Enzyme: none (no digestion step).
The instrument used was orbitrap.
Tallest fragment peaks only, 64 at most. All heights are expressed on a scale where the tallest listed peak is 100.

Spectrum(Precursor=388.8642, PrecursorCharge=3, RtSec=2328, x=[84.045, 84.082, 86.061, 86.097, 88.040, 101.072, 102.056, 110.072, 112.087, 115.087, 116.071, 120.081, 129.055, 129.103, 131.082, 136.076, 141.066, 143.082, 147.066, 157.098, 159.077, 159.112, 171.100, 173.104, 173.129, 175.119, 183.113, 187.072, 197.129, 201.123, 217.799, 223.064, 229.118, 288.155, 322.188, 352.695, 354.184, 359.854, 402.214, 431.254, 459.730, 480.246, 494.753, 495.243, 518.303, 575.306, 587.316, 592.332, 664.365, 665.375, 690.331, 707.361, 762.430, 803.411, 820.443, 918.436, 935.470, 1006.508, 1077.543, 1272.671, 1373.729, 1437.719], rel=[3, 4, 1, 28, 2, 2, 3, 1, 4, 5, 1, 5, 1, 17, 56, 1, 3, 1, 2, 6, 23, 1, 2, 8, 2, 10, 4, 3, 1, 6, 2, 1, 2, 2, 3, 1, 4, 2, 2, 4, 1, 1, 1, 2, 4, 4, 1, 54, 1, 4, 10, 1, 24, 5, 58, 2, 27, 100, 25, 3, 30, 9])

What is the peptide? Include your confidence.
1. SAADLDNRFR	99%

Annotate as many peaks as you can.
y1 at 175.12, y2 at 322.19, y4 at 592.33, y5 at 707.36, y5++ at 354.18, y6 at 820.44, y7 at 935.47, y8 at 1006.51, y9 at 1077.54, y9+++ at 359.85, b2 at 159.08, y4-NH3 at 575.31, y4-NH3++ at 288.16, y5-NH3 at 690.33, y6-NH3 at 803.41, y6-NH3++ at 402.21, y7-NH3 at 918.44, y7-NH3++ at 459.73, y8-H2O++ at 494.75, y8-NH3++ at 495.24, b2-H2O at 141.07, a2 at 131.08, int AA-CO at 115.09, int AA at 143.08, int AD at 187.07, int DL-CO at 201.12, int DL at 229.12, L/I immonium at 86.10, D immonium at 88.04, R-NH3 immonium at 112.09, F immonium at 120.08